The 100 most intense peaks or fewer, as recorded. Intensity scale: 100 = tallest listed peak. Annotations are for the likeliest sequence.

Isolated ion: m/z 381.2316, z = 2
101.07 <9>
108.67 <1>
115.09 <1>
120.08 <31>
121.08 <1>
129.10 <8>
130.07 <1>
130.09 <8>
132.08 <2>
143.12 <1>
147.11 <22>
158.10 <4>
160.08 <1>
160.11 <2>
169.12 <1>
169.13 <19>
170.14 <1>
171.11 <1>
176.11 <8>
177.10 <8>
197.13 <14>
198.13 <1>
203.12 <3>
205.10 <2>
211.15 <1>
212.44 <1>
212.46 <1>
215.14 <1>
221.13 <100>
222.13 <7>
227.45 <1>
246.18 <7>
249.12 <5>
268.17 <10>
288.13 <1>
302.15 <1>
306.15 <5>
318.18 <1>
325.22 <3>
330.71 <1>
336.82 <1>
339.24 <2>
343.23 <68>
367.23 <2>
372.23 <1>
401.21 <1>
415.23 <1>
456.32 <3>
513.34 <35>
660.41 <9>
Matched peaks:
147.11 y1 +K
246.18 y2 +V
343.23 y3 +P
456.32 y4 +L
513.34 y5 +G
660.41 y6 +F
330.71 y6++
249.12 b2 +TF
306.15 b3 +G
129.10 y1-H2O
130.09 y1-NH3
325.22 y3-H2O
288.13 b3-H2O
221.13 a2
372.23 precursor-H2O++
143.12 int. GL-CO
169.13 int. PV-CO
171.11 int. GL
177.10 int. FG-CO
197.13 int. PV
205.10 int. FG
211.15 int. LP
268.17 int. GLP
318.18 int. FGL
367.23 int. GLPV
415.23 int. FGLP
120.08 Imm-F
121.08 Imm-F 13C
170.14 int. PV-CO 13C
198.13 int. PV 13C
222.13 a2 13C
First choice: TFGLPVK (confidence 0.99)
Modifications: none | Elemental formula: C37H60N8O9 | Theoretical neutral mass: 760.4483 Da | Error: +0.4 ppm | Explained intensity: 91% | Bond coverage: 6 of 6 | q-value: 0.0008 | From protein: Leucine--tRNA ligase (leuS, P36430) | Protein positions: 351-357 | Precursor neutral mass: 760.449 Da

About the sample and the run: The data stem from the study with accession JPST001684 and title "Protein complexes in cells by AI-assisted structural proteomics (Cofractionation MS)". The analysed material came from Bacillus subtilis subsp. subtilis str. 168. Recorded for this sample: strain: 168. Proteins were proteolysed with trypsin. The instrument was Q Exactive.